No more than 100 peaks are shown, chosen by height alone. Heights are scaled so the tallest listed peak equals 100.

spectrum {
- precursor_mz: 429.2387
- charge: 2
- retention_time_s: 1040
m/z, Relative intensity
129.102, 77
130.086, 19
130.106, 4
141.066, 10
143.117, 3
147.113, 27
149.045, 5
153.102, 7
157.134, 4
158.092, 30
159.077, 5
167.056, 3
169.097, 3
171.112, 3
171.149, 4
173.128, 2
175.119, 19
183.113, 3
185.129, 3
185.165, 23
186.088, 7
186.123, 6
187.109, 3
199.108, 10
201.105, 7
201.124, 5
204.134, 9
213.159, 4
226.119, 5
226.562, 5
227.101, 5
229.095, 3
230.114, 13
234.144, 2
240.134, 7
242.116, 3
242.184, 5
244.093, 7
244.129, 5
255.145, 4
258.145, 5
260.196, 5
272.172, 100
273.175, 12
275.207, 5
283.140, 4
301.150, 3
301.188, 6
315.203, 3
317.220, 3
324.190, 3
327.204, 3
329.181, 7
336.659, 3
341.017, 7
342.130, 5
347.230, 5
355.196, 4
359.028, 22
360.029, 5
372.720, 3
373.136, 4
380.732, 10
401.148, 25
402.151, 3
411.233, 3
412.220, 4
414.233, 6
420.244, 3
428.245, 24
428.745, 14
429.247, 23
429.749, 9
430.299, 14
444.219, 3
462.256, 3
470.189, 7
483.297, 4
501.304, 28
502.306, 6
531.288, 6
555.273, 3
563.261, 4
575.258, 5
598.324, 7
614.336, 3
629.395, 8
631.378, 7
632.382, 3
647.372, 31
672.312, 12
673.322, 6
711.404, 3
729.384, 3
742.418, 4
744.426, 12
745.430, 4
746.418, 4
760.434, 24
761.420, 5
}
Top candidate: PEDQLKK [90%]
Mods: none | Precursor mass error: -3.0 ppm | Bond coverage: 5 of 6 | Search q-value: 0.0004 | From protein: Fructose-1,6-bisphosphate aldolase, class II (Ferpe_0489, H9UAT4) | Protein's organism: Fervidobacterium pennivorans | Specificity: one end was not made by the enzyme
Ion assignments:
* 129.102 = y1-H2O
* 147.113 = y1
* 130.086 = y1-NH3
* 199.108 = a2
* 631.378 = y5
* 470.189 = b4
* 227.101 = b2
* 342.130 = b3
* 275.207 = y2
* 130.106 = y1-H2O iso1
* 632.382 = y5 iso1

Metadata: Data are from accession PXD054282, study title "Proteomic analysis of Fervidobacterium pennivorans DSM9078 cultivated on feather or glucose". Species sampled: Fervidobacterium pennivorans DSM 9078. Experimental condition: strain: DSM 9078; genome: CP003260. The protein sample was treated with trypsin for digestion. Mass spectrometer used: Orbitrap Exploris 480.